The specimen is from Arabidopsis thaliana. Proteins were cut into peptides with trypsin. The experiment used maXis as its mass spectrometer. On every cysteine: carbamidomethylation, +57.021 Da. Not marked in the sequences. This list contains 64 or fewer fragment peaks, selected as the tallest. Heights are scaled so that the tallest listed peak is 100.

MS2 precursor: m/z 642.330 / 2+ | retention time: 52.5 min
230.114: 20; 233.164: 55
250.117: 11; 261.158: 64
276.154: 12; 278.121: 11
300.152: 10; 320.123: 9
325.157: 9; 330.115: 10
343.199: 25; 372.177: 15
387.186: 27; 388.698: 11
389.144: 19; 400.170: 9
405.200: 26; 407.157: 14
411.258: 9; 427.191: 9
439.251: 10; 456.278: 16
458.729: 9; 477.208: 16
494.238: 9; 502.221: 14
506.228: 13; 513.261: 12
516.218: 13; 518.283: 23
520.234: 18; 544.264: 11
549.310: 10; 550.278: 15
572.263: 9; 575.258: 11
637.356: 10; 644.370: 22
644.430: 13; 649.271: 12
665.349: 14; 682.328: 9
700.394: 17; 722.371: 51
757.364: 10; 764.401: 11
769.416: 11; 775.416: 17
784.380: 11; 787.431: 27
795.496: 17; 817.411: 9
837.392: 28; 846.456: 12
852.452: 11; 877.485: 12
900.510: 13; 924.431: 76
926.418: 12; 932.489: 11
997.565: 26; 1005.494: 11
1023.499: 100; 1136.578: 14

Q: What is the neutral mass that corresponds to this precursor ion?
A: First m/z − 1.00728, then × 2: 1282.645 Da.

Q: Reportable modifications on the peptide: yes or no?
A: Modifications to report: none.

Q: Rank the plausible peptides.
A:
1. FLVSDGFLEEK (confidence 0.99)

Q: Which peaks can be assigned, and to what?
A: y9 = 1023.499, y8 = 924.431, b2 = 261.158, a2 = 233.164, y6 = 722.371, y7 = 837.392, y3-H2O = 387.186, y3 = 405.200, y4 = 518.283, int. LEE = 372.177, y10 = 1136.578, int. SDGF = 407.157, y5 = 665.349, y2 = 276.154, y9-H2O = 1005.494, int. DGF = 320.123

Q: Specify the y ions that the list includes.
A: y2, y3, y4, y5, y6, y7, y8, y9 and y10.